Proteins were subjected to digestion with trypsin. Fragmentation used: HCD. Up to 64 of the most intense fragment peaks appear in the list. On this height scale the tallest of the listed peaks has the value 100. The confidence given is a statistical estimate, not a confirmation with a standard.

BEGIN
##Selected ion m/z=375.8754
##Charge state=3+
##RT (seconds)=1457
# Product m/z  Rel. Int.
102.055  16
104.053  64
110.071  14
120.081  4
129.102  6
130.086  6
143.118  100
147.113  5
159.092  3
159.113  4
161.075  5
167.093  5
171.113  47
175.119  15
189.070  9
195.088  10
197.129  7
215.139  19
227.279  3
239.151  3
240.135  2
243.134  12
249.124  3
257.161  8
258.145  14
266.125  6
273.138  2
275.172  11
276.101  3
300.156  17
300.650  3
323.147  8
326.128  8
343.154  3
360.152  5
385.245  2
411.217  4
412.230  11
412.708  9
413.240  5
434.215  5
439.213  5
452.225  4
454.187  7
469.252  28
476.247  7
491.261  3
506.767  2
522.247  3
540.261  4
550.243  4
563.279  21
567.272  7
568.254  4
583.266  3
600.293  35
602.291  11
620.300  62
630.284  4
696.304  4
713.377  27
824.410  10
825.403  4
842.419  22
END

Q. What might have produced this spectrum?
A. LGEILFFMR - almost certain, 99%

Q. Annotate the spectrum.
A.
102.055 → immonium E
104.053 → immonium M
120.081 → immonium F
143.118 → a2
171.113 → b2
175.119 → y1
215.139 → internal-EI-CO
243.134 → internal-EI
300.156 → b3
300.650 → y4²⁺
385.245 → a4
413.240 → b4
469.252 → y7-H2O²⁺
506.767 → y8²⁺
583.266 → y4-NH3
600.293 → y4
713.377 → y5

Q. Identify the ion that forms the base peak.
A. m/z 143.118 is labelled a2, which refers to the first 2 residues (LG), charge 1+, minus CO.

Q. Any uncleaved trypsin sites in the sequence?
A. Missed sites: 0.